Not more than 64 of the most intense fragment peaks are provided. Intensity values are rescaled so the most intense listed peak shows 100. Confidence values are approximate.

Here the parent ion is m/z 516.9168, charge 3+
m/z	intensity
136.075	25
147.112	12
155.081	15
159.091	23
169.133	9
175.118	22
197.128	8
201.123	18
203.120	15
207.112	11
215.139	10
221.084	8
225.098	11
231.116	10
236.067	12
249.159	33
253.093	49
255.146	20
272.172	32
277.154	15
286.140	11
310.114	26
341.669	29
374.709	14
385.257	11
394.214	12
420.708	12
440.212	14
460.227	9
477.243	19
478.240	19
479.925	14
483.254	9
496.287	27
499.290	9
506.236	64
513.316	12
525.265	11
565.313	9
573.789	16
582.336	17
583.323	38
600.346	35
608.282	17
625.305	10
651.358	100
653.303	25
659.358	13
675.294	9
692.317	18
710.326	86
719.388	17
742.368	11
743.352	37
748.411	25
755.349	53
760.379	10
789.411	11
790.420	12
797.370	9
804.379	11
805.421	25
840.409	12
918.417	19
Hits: no confident match

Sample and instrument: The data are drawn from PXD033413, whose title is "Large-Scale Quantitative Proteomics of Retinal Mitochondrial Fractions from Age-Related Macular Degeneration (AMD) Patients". Source organism: Homo sapiens. Conditions of this sample: material: retinal pigment epithelium, organelle-enriched fraction; clinical group: no AMD (Minnesota Grading System stage 1). Protease used: trypsin. Instrument used: Orbitrap Fusion Lumos.